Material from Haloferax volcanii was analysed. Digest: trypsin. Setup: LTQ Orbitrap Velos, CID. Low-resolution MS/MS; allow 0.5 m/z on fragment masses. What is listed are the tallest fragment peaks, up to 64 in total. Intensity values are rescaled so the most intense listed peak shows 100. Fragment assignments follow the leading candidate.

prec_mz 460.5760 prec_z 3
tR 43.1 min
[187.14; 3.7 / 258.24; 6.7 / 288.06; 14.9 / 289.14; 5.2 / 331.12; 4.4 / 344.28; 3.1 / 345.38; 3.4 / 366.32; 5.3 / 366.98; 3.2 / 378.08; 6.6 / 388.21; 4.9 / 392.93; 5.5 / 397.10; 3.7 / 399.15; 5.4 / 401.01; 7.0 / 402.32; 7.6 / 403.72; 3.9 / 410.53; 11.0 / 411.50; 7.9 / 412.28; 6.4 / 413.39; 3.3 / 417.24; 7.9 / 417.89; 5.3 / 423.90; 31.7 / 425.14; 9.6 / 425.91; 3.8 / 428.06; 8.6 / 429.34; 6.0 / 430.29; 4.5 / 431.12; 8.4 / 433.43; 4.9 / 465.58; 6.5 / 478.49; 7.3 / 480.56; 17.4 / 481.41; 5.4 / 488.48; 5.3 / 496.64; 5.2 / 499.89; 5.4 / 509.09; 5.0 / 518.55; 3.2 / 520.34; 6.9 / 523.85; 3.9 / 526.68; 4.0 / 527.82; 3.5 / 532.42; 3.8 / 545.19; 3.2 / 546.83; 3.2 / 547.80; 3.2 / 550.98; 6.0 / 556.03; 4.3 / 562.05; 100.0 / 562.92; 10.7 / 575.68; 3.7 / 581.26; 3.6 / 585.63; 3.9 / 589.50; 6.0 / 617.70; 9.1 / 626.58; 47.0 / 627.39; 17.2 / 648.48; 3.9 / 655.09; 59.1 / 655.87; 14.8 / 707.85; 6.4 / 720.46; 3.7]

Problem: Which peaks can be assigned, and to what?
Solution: 532.42 [y5], 423.90 [y9^2+], 480.56 [y10^2+ +L], 562.05 [y11^2+ +Y], 626.58 [y12^2+ +E], 655.09 [y13^2+ +G], 258.24 [b3 +AGE], 720.46 [b7], 431.12 [y13-H2O^3+], 617.70 [b13^2+ or y12-H2O^2+]

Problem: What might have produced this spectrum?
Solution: AGEYLDAAGVTKGK
P(correct): 99%

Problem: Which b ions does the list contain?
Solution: b3 and b7.